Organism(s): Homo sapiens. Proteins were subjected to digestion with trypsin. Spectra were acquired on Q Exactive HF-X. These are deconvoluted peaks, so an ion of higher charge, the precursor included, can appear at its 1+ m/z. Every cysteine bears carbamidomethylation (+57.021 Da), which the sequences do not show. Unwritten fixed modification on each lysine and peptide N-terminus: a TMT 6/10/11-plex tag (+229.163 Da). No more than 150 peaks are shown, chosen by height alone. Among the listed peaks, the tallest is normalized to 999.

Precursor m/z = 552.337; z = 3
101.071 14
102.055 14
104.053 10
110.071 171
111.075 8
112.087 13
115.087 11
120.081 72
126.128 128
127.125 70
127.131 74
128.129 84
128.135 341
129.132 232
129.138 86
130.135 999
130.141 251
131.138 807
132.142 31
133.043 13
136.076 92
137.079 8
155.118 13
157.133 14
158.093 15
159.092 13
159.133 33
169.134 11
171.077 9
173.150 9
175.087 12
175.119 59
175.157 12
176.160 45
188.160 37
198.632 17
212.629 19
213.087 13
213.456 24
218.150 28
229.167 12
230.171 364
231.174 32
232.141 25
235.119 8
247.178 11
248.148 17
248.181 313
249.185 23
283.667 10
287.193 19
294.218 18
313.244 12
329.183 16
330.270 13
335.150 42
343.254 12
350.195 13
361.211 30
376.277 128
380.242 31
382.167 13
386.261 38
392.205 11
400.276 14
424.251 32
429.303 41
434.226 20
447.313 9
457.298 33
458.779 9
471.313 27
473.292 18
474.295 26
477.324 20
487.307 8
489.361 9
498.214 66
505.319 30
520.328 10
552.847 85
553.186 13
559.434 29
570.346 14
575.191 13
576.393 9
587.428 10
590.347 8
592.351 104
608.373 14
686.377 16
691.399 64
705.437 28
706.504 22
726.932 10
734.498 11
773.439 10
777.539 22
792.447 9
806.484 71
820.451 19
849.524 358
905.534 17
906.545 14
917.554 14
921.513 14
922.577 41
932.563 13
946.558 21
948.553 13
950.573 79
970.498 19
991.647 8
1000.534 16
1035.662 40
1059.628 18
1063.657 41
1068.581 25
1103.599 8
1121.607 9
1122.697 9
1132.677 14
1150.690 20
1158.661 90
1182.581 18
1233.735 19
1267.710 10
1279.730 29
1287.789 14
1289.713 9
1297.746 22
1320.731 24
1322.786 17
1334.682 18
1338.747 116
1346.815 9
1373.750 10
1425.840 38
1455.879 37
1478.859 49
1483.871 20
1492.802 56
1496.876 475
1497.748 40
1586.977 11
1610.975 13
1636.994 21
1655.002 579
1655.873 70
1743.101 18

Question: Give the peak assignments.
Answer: y1 +K at 376.277, y2 +E at 505.319, y3 +S at 592.351, y4 +I at 705.437, y5 +T at 806.484, y6 +D at 921.513, y7 +F at 1068.581, b1 +K at 587.428, b1++ at 294.218, b2 +F at 734.498, b3 +D at 849.524, b4 +T at 950.573, b5 +I at 1063.657, b6 +S at 1150.690, b7 +E at 1279.730, y2-H2O at 487.307, b4-H2O at 932.563, b6-H2O at 1132.677, a1 at 559.434, a2 at 706.504, a4 at 922.577, a5 at 1035.662, a6 at 1122.697, prec at 1655.002, E immonium at 102.055, F immonium at 120.081, whole tag at 230.171, reporter at 126.128, reporter at 127.125, reporter at 127.131, reporter at 128.129, reporter at 128.135, reporter at 129.132, reporter at 129.138, reporter at 130.135, reporter at 130.141, reporter at 131.138, reporter iso1 at 132.142, whole tag iso1 at 231.174

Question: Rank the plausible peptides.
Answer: KFDTISEK
ID confidence: 99%
Next best: none close

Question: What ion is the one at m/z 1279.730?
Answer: The peak at m/z 1279.730 is the ion b7, which here means the first 7 residues (KFDTISE), charge 1+.

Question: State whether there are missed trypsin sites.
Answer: Count: 1. Location: after K1.

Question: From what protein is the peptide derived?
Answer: Antithrombin-III (SERPINC1, P01008), residues 139 to 146; it is shared, with other genes numbering 1.